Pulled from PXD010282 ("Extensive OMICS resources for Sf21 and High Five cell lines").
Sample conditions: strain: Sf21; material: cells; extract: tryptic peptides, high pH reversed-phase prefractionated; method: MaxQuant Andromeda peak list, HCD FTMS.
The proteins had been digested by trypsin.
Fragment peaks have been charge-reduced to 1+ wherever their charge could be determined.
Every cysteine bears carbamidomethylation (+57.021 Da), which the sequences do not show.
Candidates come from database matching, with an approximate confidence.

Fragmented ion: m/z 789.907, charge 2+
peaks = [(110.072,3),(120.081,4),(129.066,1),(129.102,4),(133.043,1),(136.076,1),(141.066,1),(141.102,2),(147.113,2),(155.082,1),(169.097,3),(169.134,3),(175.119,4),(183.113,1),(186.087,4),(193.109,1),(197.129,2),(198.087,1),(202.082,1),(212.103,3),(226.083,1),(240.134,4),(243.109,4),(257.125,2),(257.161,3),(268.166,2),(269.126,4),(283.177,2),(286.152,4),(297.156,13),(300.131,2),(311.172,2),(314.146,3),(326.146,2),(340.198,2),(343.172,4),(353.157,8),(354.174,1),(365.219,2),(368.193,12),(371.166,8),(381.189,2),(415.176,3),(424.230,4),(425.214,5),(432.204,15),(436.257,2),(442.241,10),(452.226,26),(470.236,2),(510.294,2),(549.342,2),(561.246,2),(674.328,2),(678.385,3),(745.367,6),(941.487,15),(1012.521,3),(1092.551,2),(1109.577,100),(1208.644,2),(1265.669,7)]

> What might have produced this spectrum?
GGAGAGVPAPVALEPCR, probability 0.99

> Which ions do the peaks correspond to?
129.066 (internal GA) | 133.043 (immonium C(cam)) | 141.102 (internal PA-CO) | 169.097 (internal PA) | 169.134 (internal VP-CO) | 175.119 (y1) | 186.087 (b3) | 197.129 (internal VP) | 243.109 (b4) | 257.125 (internal GAGA) | 268.166 (internal VPA) | 286.152 (a5) | 314.146 (b5) | 343.172 (a6) | 353.157 (b6-H2O) | 365.219 (internal VPAP) | 371.166 (b6) | 415.176 (y3-NH3) | 432.204 (y3) | 436.257 (internal PAPVA) | 442.241 (a7) | 452.226 (b7-H2O) | 470.236 (b7) | 510.294 (internal PVALE) | 549.342 (internal PAPVAL) | 561.246 (y4) | 674.328 (y5) | 745.367 (y6) | 941.487 (y8) | 1012.521 (y9) | 1092.551 (y10-NH3) | 1109.577 (y10) | 1208.644 (y11) | 1265.669 (y12)

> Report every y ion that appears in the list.
y1, y3, y4, y5, y6, y8, y9, y10, y11 and y12.

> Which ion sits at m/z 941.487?
Ion: y8. m/z: 941.487. Corresponds to the last 8 residues (PVALEPCR), charge 1+.

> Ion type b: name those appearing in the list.
b3, b4, b5, b6 and b7.